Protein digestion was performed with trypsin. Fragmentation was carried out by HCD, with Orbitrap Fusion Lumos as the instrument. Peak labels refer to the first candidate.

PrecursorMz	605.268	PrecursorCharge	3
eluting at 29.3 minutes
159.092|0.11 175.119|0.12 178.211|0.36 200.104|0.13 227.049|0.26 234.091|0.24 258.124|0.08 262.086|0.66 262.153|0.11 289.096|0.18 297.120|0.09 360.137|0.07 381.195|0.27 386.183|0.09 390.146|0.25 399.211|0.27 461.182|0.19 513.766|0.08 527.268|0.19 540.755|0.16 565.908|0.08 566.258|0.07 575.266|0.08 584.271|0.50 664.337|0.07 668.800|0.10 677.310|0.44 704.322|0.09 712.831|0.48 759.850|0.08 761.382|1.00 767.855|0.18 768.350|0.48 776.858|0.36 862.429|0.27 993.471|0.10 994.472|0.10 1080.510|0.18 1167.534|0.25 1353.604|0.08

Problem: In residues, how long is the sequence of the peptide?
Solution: Residues: 15.

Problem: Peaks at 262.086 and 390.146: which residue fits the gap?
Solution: A residue mass of 128.059, that of glutamine (Q), matches the observed gap of 128.060.

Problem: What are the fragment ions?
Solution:
m/z 159.092: immonium W
m/z 175.119: y1
m/z 200.104: QA internal
m/z 234.091: a2
m/z 258.124: AW internal
m/z 262.086: b2
m/z 262.153: y2
m/z 289.096: C(cam)Q internal
m/z 360.137: C(cam)QA internal
m/z 381.195: y6(2+)
m/z 386.183: QAW internal
m/z 390.146: b3
m/z 399.211: y3
m/z 461.182: b4
m/z 527.268: y4
m/z 540.755: y9(2+)
m/z 575.266: y10-H2O(2+)
m/z 584.271: y10(2+)
m/z 668.800: y11-NH3(2+)
m/z 677.310: y11(2+)
m/z 704.322: y12-NH3(2+)
m/z 712.831: y12(2+)
m/z 761.382: y6
m/z 767.855: y13-H2O(2+)
m/z 768.350: y13-NH3(2+)
m/z 776.858: y13(2+)
m/z 862.429: y7
m/z 993.471: y8
m/z 994.472: y8 M+1
m/z 1080.510: y9
m/z 1167.534: y10
m/z 1353.604: y11

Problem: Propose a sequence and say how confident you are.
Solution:
  TC(cam)QAWSSMTPHQHSR (0.99)

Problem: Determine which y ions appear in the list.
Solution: y1, y2, y3, y4, y6, y7, y8, y9, y10, y11, y12 and y13.

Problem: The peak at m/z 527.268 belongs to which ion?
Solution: m/z 527.268 represents y4, namely the last 4 residues (QHSR), charge 1+.

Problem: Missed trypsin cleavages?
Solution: No missed sites.

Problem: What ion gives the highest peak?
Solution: The signal at m/z 761.382 is annotated y6: the last 6 residues (PHQHSR), charge 1+.